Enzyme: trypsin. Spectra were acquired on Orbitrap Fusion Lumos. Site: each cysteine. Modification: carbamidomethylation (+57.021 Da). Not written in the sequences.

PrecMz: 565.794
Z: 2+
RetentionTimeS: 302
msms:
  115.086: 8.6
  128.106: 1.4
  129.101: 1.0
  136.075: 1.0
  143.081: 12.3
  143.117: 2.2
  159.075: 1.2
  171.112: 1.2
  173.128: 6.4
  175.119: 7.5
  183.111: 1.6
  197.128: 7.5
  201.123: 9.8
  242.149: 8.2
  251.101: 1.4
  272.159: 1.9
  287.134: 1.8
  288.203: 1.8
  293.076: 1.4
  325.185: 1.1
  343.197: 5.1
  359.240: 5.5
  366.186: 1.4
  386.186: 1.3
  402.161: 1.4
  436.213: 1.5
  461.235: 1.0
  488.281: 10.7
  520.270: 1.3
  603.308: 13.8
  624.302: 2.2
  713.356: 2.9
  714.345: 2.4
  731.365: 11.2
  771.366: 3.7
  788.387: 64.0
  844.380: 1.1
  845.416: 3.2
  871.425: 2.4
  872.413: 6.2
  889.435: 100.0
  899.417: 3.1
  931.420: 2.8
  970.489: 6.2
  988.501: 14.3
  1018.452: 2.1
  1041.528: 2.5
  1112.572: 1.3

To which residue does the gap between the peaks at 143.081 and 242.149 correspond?
Observed 99.068, residue mass 99.068, matched to valine (V).

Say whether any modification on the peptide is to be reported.
None to report.

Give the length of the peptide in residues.
A total of 11 residues.

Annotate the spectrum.
115.086 a2, 143.081 b2, 143.117 int(AV-CO), 159.075 int(TG), 171.112 int(AV), 173.128 int(VT-CO), 175.119 y1, 183.111 int(VT-H2O), 201.123 int(VT), 242.149 b3, 272.159 int(AVT), 287.134 int(TGQ), 288.203 y2, 325.185 b4-H2O, 343.197 b4, 359.240 y3, 366.186 y6++, 386.186 y7-NH3++, 402.161 int(TGQD), 436.213 y8-H2O++, 488.281 y4, 603.308 y5, 713.356 y6-H2O, 714.345 y6-NH3, 731.365 y6, 771.366 y7-NH3, 788.387 y7, 871.425 y8-H2O, 872.413 y8-NH3, 889.435 y8, 970.489 y9-H2O, 988.501 y9, 1041.528 y10-H2O

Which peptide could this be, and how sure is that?
AAVTGQDEAIR
Estimated probability: 99%

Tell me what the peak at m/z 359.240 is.
The ion at m/z 359.240 is y3, corresponding to the last 3 residues (AIR), charge 1+.

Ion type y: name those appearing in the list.
y1, y2, y3, y4, y5, y6, y7, y8 and y9.

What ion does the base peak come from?
m/z 889.435 corresponds to y8, i.e. the last 8 residues (TGQDEAIR), charge 1+.